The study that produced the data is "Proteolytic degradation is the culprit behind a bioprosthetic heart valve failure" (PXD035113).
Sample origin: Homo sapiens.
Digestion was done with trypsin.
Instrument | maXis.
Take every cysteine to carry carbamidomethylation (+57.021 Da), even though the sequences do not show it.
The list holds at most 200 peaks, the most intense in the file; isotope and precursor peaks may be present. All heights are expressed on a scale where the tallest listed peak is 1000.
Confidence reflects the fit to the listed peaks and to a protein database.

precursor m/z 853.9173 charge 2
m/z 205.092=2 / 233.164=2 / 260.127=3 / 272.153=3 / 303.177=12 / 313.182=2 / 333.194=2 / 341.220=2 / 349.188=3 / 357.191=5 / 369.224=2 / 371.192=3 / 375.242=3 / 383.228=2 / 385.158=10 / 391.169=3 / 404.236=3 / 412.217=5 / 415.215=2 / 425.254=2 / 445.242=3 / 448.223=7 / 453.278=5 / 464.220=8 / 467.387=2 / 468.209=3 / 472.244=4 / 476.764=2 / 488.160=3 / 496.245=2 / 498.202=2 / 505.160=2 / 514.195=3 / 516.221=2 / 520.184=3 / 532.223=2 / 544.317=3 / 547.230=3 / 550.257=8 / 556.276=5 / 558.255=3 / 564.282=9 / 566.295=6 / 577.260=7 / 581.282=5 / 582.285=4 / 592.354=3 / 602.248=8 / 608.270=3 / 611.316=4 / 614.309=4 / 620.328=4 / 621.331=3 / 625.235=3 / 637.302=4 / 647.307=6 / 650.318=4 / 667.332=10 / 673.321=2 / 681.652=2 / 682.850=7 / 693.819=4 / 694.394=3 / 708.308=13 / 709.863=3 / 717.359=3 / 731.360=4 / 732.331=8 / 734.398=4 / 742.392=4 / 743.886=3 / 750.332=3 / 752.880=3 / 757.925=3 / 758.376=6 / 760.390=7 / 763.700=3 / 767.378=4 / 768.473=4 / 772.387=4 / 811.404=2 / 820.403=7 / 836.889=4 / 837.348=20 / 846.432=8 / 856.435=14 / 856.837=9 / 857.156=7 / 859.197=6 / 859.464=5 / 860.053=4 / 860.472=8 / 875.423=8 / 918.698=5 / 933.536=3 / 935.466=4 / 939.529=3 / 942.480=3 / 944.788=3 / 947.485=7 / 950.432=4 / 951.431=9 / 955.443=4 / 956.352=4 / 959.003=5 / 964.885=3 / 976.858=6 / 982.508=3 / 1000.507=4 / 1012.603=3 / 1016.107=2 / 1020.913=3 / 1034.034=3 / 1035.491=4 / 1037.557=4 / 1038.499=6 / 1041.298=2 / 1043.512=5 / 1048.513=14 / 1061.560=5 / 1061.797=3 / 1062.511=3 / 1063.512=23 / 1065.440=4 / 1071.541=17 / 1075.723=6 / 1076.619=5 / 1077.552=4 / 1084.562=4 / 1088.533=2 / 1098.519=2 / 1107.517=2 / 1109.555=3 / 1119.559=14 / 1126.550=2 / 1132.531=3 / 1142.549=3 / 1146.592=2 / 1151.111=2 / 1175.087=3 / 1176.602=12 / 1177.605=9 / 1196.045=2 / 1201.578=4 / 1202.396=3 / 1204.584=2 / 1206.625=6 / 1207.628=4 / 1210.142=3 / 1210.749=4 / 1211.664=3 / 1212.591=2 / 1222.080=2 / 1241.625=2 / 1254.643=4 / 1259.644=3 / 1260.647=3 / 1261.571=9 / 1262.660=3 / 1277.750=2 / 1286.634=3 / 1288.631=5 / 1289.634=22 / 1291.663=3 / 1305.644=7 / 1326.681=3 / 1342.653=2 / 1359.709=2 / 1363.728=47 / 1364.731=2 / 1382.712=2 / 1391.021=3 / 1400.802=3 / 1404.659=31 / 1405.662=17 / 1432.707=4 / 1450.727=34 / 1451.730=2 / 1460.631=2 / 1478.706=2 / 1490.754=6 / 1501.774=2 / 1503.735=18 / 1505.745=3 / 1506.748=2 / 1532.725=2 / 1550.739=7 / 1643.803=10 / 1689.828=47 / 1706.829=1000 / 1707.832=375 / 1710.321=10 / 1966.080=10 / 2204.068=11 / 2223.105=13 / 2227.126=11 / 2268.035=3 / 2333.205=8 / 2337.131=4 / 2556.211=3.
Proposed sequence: RSFFSFLGEAFDGAR
Est. probability: 60%
Alternative assignments: other, 40%
Neutral mass: 1705.820 Da
Matched peaks:
1706.83  parent+
1707.83  parent+ 13C
1404.66  b12+
1289.63  b11+
1405.66  b12+ 13C
1071.54  b9+
303.18  y3+
1550.74  y14+
935.47  y9+
772.39  b6+
693.82  b12-H2O++
942.48  b8+
1142.55  b10+
1532.73  b14+